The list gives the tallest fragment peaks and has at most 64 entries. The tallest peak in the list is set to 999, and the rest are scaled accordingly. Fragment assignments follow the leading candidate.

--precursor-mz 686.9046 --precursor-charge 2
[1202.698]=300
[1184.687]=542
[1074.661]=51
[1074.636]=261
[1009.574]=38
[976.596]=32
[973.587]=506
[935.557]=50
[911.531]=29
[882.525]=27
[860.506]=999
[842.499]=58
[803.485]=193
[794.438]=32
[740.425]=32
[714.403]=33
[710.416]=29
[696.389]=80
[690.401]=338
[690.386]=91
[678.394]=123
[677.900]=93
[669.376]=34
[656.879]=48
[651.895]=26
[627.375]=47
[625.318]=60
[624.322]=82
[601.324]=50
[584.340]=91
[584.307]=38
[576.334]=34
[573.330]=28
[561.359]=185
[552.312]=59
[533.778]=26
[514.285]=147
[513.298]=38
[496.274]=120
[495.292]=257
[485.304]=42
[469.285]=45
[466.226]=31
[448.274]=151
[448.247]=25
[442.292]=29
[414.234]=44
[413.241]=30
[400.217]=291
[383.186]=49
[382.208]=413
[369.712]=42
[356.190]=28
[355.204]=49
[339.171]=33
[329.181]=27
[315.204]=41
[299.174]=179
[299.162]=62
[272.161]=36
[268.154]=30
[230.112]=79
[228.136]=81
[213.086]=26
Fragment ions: 448.274 = y4, 561.359 = y5, 690.401 = y6, 803.485 = y7, 860.506 = y8, 973.587 = y9, 1074.636 = y10, 1202.698 = y11, 299.174 = b3, 400.217 = b4, 513.298 = b5, 842.499 = y8-H2O, 1184.687 = y11-H2O, 382.208 = b4-H2O, 383.186 = b4-NH3, 495.292 = b5-H2O, 496.274 = b5-NH3, 552.312 = b6-H2O, 794.438 = b8-H2O, 485.304 = a5, 677.900 = precursor-H2O++, 678.394 = precursor-NH3++, 228.136 = int VQ, 230.112 = int QT, 272.161 = int TIG, 329.181 = int VQT, 413.241 = int IGIE
Peptide matches:
  AVQTIGIEITSIK (very high, 99%)
PTMs: none | Chemical formula: C61H109N15O20 | Theoretical neutral mass: 1371.7973 Da | Precursor mass error: -2.0 ppm | Intensity explained: 76% | Cleavages seen: 8 of 12 | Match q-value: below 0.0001 | Protein match: Small ribosomal subunit protein uS11 (rpsK, B2UNG4) | Protein positions: 153-165 | Neutral mass: 1371.795 Da | Stretches of unproven order: A1-V2, T10-K13

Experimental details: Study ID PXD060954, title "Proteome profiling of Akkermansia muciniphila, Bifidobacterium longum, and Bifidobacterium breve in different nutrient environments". This sample is of Akkermansia muciniphila ATCC BAA-835 origin. Sample conditions: strain: ATCC BAA-835; treatment: monoculture; medium: BHI base medium; material: cell pellet; time: 24 h. The protein sample was treated with trypsin for digestion. Spectra were acquired on timsTOF Pro.